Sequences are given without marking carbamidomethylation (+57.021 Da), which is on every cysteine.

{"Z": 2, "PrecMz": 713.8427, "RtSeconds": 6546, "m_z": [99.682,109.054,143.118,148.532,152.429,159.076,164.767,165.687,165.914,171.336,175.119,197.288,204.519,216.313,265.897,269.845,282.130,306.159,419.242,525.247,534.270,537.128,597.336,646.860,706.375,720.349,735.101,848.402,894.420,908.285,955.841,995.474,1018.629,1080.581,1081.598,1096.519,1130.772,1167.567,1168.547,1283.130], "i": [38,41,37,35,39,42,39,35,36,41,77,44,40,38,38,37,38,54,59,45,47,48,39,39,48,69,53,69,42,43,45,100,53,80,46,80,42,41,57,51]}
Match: TGTATFQWDIMR
Certainty: 0.99
PTMs: none
Theoretical neutral mass: 1425.6711 Da
Share of listed intensity explained: 33%
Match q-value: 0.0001
Protein match: Leucine--tRNA ligase, cytoplasmic (LARS1, A0A671UWT6)
Location: 154-165
Taxon: Sparus aurata
Precursor neutral mass: 1425.671 Da
Order not fixed by the main ion series: T1-G2
Fragment ions:
m/z 995.474: y7
m/z 1096.519: y8
m/z 175.119: y1
m/z 720.349: y5
m/z 848.402: y6
m/z 419.242: y3
m/z 306.159: y2
m/z 534.270: y4
m/z 159.076: b2
m/z 1167.567: y9

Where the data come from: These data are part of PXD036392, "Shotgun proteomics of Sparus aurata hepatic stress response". In terms of species, the sample is from Sparus aurata. enzyme=trypsin. Instrument used: Q Exactive.